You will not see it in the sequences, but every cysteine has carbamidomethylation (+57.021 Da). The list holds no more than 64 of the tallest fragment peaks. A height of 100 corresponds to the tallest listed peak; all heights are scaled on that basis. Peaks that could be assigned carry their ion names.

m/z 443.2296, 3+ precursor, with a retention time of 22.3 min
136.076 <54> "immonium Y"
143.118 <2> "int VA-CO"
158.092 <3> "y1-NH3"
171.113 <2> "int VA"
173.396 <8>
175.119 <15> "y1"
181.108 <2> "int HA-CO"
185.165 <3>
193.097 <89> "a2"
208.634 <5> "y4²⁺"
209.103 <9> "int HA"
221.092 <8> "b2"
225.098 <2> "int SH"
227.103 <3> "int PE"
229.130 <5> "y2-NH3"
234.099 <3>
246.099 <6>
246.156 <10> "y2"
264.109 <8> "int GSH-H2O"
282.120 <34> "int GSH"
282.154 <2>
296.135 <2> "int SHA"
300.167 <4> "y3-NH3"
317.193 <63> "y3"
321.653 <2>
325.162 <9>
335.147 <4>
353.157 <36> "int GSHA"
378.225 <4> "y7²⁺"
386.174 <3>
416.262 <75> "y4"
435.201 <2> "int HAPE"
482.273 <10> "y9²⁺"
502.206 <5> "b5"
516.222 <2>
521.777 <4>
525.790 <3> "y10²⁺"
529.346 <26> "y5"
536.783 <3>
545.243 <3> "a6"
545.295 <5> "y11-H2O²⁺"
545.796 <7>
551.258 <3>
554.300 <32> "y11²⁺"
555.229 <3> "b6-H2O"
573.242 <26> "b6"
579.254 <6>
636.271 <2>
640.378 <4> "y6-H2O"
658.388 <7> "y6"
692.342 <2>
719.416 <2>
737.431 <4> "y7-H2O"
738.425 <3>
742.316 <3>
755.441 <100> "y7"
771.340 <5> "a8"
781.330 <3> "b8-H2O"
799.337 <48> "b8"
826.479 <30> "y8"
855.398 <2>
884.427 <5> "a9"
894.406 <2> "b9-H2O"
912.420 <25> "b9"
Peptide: GYGSHAPEIVAAR
ID confidence: confident, 99%
Modified residues: none | Chemical formula: C58H90N18O18 | Calculated monoisotopic mass: 1326.6680 Da | Intensity explained: 91% | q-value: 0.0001 | Taxon: Ferrimicrobium acidiphilum | Measured neutral mass: 1326.667 Da | Stretches of unproven order: G1-Y2

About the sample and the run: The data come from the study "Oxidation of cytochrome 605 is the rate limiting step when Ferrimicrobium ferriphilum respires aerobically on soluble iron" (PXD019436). The origin of the sample is Ferrimicrobium acidiphilum DSM 19497. Conditions of this sample: run type: fraction series; strain: DSM 19497; material: cells; fraction: basic reverse phase fraction 06. Protease: trypsin. How were the spectra acquired? On Orbitrap Fusion, using HCD.